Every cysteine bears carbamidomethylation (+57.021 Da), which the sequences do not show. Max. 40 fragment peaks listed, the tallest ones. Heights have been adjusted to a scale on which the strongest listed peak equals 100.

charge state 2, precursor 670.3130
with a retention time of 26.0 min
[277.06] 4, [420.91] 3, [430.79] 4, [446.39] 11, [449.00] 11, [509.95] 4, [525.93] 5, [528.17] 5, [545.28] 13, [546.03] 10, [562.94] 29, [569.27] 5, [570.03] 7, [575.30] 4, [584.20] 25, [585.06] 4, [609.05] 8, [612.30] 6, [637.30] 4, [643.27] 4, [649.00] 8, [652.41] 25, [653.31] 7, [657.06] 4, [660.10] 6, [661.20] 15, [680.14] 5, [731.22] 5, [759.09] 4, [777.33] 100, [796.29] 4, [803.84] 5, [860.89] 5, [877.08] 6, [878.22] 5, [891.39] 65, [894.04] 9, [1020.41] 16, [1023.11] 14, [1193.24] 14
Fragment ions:
609.05	y5
680.14	y6 +A
777.33	y7 +P
891.39	y8 +N
1020.41	y9 +E
584.20	y10 2+ +F
449.00	b4
562.94	b5 +N
660.10	b6 +P
731.22	b7 +A
894.04	b8 +Y
1023.11	b9 +E
1193.24	b11 +GL
545.28	b5-H2O
546.03	b5-NH3
643.27	b6-NH3
877.08	b8-NH3
420.91	a4
446.39	y8 2+ or y4
661.20	precursor-H2O 2+
Matches:
1. GDFENPAYEGLK (confidence 99%)
Modifications: none | Elemental formula: C60H86N14O21 | Monoisotopic mass: 1338.6092 Da | Share of listed intensity explained: 76% | Protein match: 2,3,4,5-tetrahydropyridine-2,6-dicarboxylate N-acetyltransferase (dapH, A0A2T5I8U8) | Location: 31-42 | Species: Trichococcus patagoniensis | Residues whose order the peaks leave open: G1-D2, G10-L11

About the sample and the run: Sampled organism(s): Trichococcus patagoniensis. Sample conditions: strain: DSM 18806T; material: cells; treatment: growth at 0 °C; extract: French press lysate, in-gel tryptic digest; fraction: gel slice d. The sample was digested using trypsin. For these measurements the instrument was LTQ Orbitrap and fragmentation was done by CID. The fragment scans are low resolution (about ±0.5 m/z).